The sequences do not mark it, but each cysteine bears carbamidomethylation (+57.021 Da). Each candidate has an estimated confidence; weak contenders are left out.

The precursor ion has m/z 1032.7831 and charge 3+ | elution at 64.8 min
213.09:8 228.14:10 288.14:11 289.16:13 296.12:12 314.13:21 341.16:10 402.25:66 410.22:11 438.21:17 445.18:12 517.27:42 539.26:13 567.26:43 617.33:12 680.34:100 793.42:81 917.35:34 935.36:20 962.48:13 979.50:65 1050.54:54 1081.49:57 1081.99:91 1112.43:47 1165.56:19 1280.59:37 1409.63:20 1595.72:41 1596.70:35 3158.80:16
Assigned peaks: IN internal 228.14, y2+ 289.16, PSE-H2O internal 296.12, PSE internal 314.13, PGW internal 341.16, y3+ 402.25, PPGW internal 438.21, EWE internal 445.18, y4+ 517.27, PPGWE internal 567.26, y5+ 680.34, y6+ 793.42, b9-H2O+ 917.35, b9+ 935.36, y7-NH3+ 962.48, y7+ 979.50, y8+ 1050.54, y17++ 1081.49, y17++ 13C 1081.99, y9+ 1165.56, y10+ 1280.59, y11+ 1409.63, y12+ 1595.72
Sequence: AASPSEMTCPPGWEWEDDAWIYDINR (prob. 90%)
PTMs: only the fixed ones; Error: +6.7 ppm; Bond coverage: 12 of 25; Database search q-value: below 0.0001; Protein's organism: Mus musculus; Observed mass: 3095.327 Da

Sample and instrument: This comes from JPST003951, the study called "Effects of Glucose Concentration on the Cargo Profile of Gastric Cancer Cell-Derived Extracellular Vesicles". Organism of origin: Mus musculus. Conditions of this sample: strain: GAN-KP gastric cancer cells; material: extracellular vesicles from conditioned medium. The proteins had been digested by trypsin. Analysis was carried out on Q Exactive.